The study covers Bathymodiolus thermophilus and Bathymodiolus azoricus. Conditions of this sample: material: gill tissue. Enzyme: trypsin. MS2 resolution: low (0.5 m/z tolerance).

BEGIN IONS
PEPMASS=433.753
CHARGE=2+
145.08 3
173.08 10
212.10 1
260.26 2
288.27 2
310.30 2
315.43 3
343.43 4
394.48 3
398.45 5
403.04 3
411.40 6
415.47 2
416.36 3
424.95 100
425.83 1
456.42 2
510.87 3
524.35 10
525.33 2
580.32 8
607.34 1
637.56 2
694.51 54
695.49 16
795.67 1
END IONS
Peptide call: ATGILTYK (0.99)
PTMs: none
Share of listed intensity explained: 88%
Cleavages seen: 5 of 7
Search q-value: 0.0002
Observed mass: 865.491 Da
Interpreted peaks: y2 at 310.30, y3 at 411.40, y4 at 524.35, y6 at 694.51, y7^2+ at 398.45, b2 at 173.08, b4 at 343.43, b5 at 456.42, y3-17 at 394.48, a2 at 145.08, a4 at 315.43, precursor-18^2+ at 424.95, y4 isotope at 525.33, y6 isotope at 695.49